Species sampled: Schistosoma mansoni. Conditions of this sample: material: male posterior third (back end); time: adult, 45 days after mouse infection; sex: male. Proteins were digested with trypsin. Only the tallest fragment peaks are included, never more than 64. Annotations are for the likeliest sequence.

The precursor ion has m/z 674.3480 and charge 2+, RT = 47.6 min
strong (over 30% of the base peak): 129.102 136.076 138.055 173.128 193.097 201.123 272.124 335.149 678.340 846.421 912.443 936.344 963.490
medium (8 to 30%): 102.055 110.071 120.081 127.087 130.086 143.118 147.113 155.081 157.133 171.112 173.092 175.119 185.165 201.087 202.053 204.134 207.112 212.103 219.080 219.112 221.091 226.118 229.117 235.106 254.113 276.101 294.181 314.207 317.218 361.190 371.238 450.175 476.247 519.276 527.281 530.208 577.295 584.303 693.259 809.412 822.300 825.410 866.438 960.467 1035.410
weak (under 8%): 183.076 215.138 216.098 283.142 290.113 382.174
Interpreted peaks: 102.055 = a1, 129.102 = y1-18, 130.086 = y1-17, 147.113 = y1, 173.092 = a2, 183.076 = b2-18, 201.087 = b2, 254.113 = b3-18, 272.124 = b3, 283.142 = GPQ internal, 527.281 = y5, 584.303 = y6, 809.412 = y8, 866.438 = y9, 963.490 = y10
Peptide call: EAAIPGPQGPPGEK
Confidence in the match: firm
Monoisotopic mass: 1346.6830 Da
Precursor error: -1.2 ppm
Intensity explained: 29%
Cleavages seen: 8 of 13
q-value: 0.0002
Residues whose order the peaks leave open: E1-A2, P7-Q8, P10-E13
Probable second peptide in the scan: AM(ox)GLNPTESDIGK/2 at m/z 674.82, with 204.134 = y2, 219.080 = b2, 276.101 = b3, 317.218 = y3, 519.276 = y5, 846.421 = y8, 960.467 = y9